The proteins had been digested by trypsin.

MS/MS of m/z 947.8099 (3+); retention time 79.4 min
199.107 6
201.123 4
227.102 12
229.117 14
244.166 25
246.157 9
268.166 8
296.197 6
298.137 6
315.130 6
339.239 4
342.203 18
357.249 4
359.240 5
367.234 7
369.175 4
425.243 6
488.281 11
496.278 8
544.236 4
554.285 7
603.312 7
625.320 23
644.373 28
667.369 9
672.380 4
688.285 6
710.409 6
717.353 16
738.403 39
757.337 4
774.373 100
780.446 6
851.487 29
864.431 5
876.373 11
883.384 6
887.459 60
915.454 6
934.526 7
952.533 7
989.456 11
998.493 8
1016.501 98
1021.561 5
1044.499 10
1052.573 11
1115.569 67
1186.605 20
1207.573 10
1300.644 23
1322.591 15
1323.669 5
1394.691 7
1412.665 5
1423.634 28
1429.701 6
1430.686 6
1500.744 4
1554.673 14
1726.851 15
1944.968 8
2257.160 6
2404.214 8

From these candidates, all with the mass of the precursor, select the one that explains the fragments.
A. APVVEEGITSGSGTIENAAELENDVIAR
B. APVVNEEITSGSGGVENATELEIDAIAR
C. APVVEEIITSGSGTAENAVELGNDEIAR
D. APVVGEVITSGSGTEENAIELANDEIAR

The peptide is APVVEEIITSGSGTAENAVELGNDEIAR (C). Number of matched b and y ions: 6 for A, 4 for B, 20 for C and 7 for D.

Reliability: very strong, 99%
Annotation:
  246.157 y2
  359.240 y3
  488.281 y4
  603.312 y5
  717.353 y6
  774.373 y7
  887.459 y8
  1016.501 y9
  1115.569 y10
  1186.605 y11
  1300.644 y12
  1429.701 y13
  268.166 b3
  367.234 b4
  496.278 b5
  625.320 b6
  738.403 b7
  851.487 b8
  952.533 b9
  1726.851 b18
  998.493 y9-H2O
  1412.665 y13-NH3
  934.526 b9-H2O
  1021.561 b10-H2O
  1323.669 b14-H2O
  339.239 a4
  710.409 a7
  296.197 internal-PVV
  315.130 internal-AEN
  425.243 internal-PVVE
  554.285 internal-PVVEE
  667.369 internal-PVVEEI
Probably co-isolated: IDIMTDYENEWEIPK (2+, m/z 948.44): b2 229.117, y2 244.166, b3 342.203, y3 357.249, y7 915.454, y8 1044.499, y10 1322.591, y11 1423.634, y12 1554.673